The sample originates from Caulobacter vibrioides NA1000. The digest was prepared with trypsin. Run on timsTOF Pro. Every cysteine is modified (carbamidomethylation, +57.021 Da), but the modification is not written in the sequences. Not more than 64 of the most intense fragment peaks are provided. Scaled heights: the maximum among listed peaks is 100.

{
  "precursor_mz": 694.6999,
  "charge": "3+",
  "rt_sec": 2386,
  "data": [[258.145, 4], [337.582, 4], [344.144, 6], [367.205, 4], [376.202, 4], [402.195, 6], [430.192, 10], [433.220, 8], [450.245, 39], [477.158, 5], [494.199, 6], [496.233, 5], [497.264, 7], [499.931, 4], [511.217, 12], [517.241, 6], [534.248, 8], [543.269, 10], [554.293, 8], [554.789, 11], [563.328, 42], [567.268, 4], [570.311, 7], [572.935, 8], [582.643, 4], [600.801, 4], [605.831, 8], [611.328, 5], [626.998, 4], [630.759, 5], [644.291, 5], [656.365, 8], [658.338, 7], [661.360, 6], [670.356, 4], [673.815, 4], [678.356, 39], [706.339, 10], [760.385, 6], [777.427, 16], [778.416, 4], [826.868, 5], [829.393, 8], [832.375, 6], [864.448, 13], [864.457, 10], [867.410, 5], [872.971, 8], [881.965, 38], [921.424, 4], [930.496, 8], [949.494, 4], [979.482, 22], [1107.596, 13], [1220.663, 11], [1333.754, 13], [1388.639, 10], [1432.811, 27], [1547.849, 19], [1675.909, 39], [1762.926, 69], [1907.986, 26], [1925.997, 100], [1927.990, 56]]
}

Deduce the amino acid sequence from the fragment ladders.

From precursor m/z 694.6999 and charge 3+, the neutral mass comes to 2081.078 Da.

y ladder, starting at 19.018 for water plus a proton, read from the C-terminus:
y 450.245: +431.227 = a gap of unknown composition
y 563.328: +113.083 = L/I
y 678.356: +115.028 = D
y 777.427: +99.071 = V
y 864.457: +87.030 = S
y 979.482: +115.025 = D
y 1107.596: +128.114 = K
y 1220.663: +113.067 = L/I
y 1333.754: +113.091 = L/I
y 1432.811: +99.057 = V
y 1547.849: +115.038 = D
y 1675.909: +128.060 = Q
y 1762.926: +87.017 = S
y 1925.997: +163.071 = Y
Delta mass, final y ion to intact peptide (MH+): 156.09 = a gap that could be R, or G + V

From these steps alone: [156.09]YSQDVLLKDSVDL[431.227]. Read L as L or I.

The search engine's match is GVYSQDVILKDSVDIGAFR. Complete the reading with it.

156.09 Da is GV, whose residues add up to 156.090.
431.227 Da is GAFR, whose residues add up to 431.228.
Whole peptide: calculated 2081.079 Da, measured 2081.078.

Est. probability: 99%
Assignments: 450.245 -> y4, 563.328 -> y5 +I, 678.356 -> y6 +D, 777.427 -> y7 +V, 864.457 -> y8 +S, 979.482 -> y9 +D, 1107.596 -> y10 +K, 554.293 -> y10^2, 1220.663 -> y11 +L, 1333.754 -> y12 +I, 1432.811 -> y13 +V, 1547.849 -> y14 +D, 1675.909 -> y15 +Q, 1762.926 -> y16 +S, 881.965 -> y16^2, 1925.997 -> y17 +Y, 760.385 -> b14^2, 1907.986 -> b18, 376.202 -> y3-17, 433.220 -> y4-17, 872.971 -> y16-18^2, 517.241 -> b5-18, 430.192 -> internal SQDV, 554.789 -> y10^2 M+1